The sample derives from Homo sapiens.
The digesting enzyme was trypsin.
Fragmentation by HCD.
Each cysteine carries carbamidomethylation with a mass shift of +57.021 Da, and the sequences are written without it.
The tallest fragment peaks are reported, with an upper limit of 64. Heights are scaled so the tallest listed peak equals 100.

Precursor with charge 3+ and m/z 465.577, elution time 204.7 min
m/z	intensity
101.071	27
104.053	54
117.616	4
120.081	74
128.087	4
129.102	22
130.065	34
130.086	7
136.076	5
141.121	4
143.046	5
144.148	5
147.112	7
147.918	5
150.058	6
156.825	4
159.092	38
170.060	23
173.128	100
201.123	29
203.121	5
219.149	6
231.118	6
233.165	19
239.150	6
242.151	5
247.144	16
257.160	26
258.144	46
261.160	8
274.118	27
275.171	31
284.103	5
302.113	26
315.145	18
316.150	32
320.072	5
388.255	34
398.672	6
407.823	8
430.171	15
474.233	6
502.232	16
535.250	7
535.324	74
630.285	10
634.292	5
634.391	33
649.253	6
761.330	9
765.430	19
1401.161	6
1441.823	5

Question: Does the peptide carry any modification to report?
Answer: No, nothing to report.

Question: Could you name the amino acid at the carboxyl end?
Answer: Lysine, symbol K.

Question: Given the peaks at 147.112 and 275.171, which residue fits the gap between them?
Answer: The two peaks differ by 128.059; this matches glutamine (Q), residue mass 128.059.

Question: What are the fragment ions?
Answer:
173.128 a2
120.081 immonium F
535.324 y4
104.053 immonium M
258.144 y2-NH3
159.092 immonium W
388.255 y3
634.391 y5
316.150 b3
275.171 y2
201.123 b2
274.118 DW-CO internal
101.071 immonium Q
257.160 y2-H2O
302.113 DW internal
129.102 y1-H2O
765.430 y6
233.165 FL-CO internal
315.145 WQ internal
502.232 b4
247.144 VF internal
430.171 DWQ internal
630.285 b5
761.330 b6
261.160 FL internal
147.112 y1
130.086 y1-NH3
231.118 MV internal
474.233 a4
219.149 VF-CO internal
203.121 MV-CO internal
242.151 LQ internal

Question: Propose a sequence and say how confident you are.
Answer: SLDWQMVFLQK
Est. probability: 99%
Could also be: n/a

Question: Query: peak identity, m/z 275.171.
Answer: m/z 275.171 is y2: the last 2 residues (QK), charge 1+.

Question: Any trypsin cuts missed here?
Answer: Count: 0.

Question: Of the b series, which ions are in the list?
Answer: b2, b3, b4, b5 and b6.

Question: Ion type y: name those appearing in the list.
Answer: y1, y2, y3, y4, y5 and y6.